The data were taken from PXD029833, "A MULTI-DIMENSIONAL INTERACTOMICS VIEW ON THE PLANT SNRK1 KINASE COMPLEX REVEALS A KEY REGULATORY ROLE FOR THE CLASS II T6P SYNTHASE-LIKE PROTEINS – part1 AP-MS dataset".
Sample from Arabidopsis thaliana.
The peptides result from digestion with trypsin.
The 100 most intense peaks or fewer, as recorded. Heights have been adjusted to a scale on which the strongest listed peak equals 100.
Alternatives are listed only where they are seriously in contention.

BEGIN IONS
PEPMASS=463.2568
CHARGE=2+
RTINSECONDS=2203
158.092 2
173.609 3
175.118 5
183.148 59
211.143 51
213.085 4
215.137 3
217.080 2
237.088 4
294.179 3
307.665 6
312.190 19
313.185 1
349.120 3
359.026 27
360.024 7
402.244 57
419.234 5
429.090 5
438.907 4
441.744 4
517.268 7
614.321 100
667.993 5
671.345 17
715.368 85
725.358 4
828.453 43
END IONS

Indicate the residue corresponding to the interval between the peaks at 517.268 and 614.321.
The gap comes to 97.053. The residue that fits is proline (P), residue mass 97.053.

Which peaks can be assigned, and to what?
y1 = 175.118 | y4 = 402.244 | y5 = 517.268 | y6 = 614.321 | y6²⁺ = 307.665 | y7 = 715.368 | y8 = 828.453 | b2 = 211.143 | b3 = 312.190 | y1-NH3 = 158.092 | b3-H2O = 294.179 | a2 = 183.148 | PD internal = 213.085 | LT internal = 215.137

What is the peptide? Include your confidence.
1) PLTPDLGGR [0.99]

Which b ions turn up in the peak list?
b2 and b3.

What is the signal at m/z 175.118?
Identity of m/z 175.118: y1 - the last residue (R), charge 1+.

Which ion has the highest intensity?
m/z 614.321 is y6: the last 6 residues (PDLGGR), charge 1+.